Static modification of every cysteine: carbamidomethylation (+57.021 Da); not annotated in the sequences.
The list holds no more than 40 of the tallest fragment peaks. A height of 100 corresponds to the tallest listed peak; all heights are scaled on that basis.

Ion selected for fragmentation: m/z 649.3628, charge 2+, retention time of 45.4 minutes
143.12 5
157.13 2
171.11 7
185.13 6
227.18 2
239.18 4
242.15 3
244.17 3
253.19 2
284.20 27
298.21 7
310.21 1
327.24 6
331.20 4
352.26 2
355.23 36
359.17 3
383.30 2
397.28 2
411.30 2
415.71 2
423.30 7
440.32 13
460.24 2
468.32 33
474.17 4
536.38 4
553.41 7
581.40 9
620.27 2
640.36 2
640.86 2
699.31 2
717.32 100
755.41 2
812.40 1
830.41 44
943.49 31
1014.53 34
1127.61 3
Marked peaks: y2 at 244.17, y3 at 331.20, y4 at 460.24, y5 at 620.27, y6 at 717.32, y6 2+ at 359.17, y7 at 830.41, y7 2+ at 415.71, y8 at 943.49, y9 at 1014.53, y10 at 1127.61, b2 at 171.11, b3 at 284.20, b4 at 355.23, b5 at 468.32, b6 at 581.40, y6-H2O at 699.31, y7-H2O at 812.40, a2 at 143.12, a4 at 327.24, a5 at 440.32, a6 at 553.41, p-H2O 2+ at 640.36, IA-CO internal at 157.13, IA internal at 185.13, LI internal at 227.18, LIA internal at 298.21, PCES internal at 474.17, p-H2O 2+ isotope at 640.86
Hits: {"GLIALLPCESPK": 0.99}
Modifications: only the fixed ones
Formula: C58H100N14O17S
Calculated monoisotopic mass: 1296.7112 Da
Precursor error: -0.1 ppm

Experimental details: Sample conditions: run type: standard. Ion dissociation was performed by HCD. Source: synthetic peptides.